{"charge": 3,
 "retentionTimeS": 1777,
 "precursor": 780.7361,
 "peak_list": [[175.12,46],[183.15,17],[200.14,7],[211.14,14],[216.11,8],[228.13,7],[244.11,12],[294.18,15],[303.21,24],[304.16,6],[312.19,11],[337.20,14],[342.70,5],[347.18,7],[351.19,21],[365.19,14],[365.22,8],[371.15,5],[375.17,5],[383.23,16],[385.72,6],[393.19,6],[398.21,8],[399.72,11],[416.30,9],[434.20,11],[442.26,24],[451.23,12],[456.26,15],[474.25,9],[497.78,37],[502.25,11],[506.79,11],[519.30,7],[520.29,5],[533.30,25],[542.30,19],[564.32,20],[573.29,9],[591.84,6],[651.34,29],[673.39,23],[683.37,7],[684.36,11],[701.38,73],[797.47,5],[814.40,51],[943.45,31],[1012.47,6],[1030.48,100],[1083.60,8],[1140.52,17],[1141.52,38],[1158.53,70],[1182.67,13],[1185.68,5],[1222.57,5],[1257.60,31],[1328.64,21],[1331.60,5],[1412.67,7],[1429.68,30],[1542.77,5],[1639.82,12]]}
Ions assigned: y(1) 175.12, internal PL-CO 183.15, b(2) 200.14, internal PL 211.14, internal NI 228.13, internal PLT-H2O 294.18, y(2) 304.16, internal PLT 312.19, b(3) 337.20, b(6)++ 351.19, internal HNI 365.19, internal PLTA 383.23, b(7)++ 399.72, y(3)-NH3 434.20, y(3) 451.23, b(8)++ 456.26, b(9)-H2O++ 497.78, internal HNIH 502.25, b(9)++ 506.79, b(10)-H2O++ 533.30, b(10)++ 542.30, b(5) 564.32, b(11)++ 591.84, y(5) 651.34, a(6) 673.39, b(6)-H2O 683.37, b(6)-NH3 684.36, b(6) 701.38, y(6) 814.40, y(7) 943.45, y(8)-H2O 1012.47, y(8) 1030.48, b(10) 1083.60, y(9)-H2O 1140.52, y(9)-NH3 1141.52, y(9) 1158.53, b(11) 1182.67, y(10) 1257.60, y(11) 1328.64, y(12)-NH3 1412.67, y(12) 1429.68, y(13) 1542.77, y(14) 1639.82
Putative peptide: KAHNIHPLTAVQSEYSLFER
Match confidence: firm
PTMs: none
Calculated mass: 2339.2022 Da
Error: -6.7 ppm
Intensity explained: 84%
Bonds covered: 16 of 19
Protein match: Aldo/keto reductase (Fjoh_2325, A5FHG7)
Residues: 172-191
Protein's organism: Flavobacterium johnsoniae

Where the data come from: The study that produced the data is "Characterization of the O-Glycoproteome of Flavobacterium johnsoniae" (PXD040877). The sample originates from Flavobacterium johnsoniae UW101. The study characterises the O-glycoproteome of the gliding Bacteroidota bacterium Flavobacterium johnsoniae, identifying glycosylation sites and the major glycan structure. Cells were fractionated into membrane (cell envelope), soluble and culture fluid fractions. Each fraction was separated by SDS-PAGE into 12 bands and analysed. Conditions of this sample: strain: UW101; material: soluble fraction; extract: SDS-PAGE gel bands, trypsin digest. Cleaved with trypsin. The mass spectrometer was Orbitrap Fusion Lumos.